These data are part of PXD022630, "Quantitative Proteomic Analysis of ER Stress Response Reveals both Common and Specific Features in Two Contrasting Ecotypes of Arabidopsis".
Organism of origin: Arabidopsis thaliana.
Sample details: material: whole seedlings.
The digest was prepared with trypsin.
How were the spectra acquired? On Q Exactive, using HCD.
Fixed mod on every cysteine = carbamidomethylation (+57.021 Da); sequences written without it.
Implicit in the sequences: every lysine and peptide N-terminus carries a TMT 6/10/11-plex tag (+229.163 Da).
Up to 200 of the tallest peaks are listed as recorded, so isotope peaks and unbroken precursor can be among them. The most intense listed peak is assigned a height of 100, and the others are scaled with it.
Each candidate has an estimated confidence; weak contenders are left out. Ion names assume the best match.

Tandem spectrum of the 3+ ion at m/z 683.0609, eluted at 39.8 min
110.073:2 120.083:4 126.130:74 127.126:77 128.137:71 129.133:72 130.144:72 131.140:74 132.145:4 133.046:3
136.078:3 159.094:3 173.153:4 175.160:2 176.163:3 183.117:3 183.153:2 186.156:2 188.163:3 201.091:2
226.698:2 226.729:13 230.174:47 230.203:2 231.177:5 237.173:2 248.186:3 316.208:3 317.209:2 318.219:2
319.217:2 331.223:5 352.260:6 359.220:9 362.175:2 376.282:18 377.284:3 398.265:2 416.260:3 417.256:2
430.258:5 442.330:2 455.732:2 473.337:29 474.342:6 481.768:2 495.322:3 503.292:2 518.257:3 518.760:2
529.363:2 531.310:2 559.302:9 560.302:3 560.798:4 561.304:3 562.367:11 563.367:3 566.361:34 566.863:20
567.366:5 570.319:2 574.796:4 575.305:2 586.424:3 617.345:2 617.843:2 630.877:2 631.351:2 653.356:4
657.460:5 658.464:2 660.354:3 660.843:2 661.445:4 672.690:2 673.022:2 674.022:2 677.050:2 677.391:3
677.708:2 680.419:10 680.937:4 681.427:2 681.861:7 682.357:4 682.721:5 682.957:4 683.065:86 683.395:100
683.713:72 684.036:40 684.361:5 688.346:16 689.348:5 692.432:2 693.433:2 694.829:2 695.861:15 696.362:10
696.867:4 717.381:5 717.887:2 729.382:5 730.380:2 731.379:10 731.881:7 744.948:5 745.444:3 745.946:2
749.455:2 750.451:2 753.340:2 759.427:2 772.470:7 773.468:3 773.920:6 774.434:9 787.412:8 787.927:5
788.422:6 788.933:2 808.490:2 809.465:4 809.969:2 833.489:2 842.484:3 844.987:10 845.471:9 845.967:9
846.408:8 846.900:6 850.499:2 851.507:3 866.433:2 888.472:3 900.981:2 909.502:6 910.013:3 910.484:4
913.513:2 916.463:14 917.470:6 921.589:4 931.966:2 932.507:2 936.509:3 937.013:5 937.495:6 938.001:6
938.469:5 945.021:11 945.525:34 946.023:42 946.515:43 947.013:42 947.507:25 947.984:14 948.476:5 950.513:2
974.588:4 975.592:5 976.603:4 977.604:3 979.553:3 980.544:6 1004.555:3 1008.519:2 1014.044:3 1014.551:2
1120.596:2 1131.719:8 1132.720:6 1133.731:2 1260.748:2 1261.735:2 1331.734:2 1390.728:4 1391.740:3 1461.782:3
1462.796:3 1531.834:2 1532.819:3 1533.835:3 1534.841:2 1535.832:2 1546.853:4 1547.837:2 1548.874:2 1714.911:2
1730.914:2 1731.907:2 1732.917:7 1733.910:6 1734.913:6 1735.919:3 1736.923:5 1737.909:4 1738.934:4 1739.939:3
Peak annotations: reporter ion at 126.130, reporter ion at 127.126, reporter ion at 128.137, reporter ion at 129.133, reporter ion at 130.144, reporter ion at 131.140, reporter ion iso1 at 132.145, tag ion at 230.174, tag ion iso1 at 231.177, y2++ at 237.173, a1+ at 331.223, b1+ at 359.220, y1+ at 376.282, y1+ iso1 at 377.284, b2+ at 430.258, y2+ at 473.337, y2+ iso1 at 474.342, a3+ at 531.310, b3+ at 559.302, b3+ iso1 at 560.302, y8++ at 566.361, y8++ iso1 at 566.863, y8++ iso2 at 567.366, y3+ at 586.424, y9++ at 630.877, y4+ at 657.460, y4+ iso1 at 658.464, a4+ at 660.354, precursor-H2O+++ at 677.050, precursor-H2O+++ iso1 at 677.391, y10++ at 680.419, precursor+++ at 683.065, precursor+++ iso1 at 683.395, b4+ at 688.346, b4+ iso1 at 689.348, y11++ at 744.948, y11++ iso1 at 745.444, y11++ iso2 at 745.946, a5+ at 759.427, b5+ at 787.412, b5+ iso1 at 788.422, y5+ at 808.490, y12++ at 809.465, y12++ iso1 at 809.969, y13++ at 844.987, a6+ at 888.472, b6+ at 916.463, b6+ iso1 at 917.470, y8+ at 1131.719, y8+ iso1 at 1132.720, y8+ iso2 at 1133.731, y9+ at 1260.748, y9+ iso1 at 1261.735, b10+ at 1390.728, b10+ iso1 at 1391.740
Best candidate: EAEEVEPILEALPK + a sodium ion in place of a proton (+21.982 Da) (site open)
Match confidence: high, 90%
Not ruled out: -
Observed mass: 2046.161 Da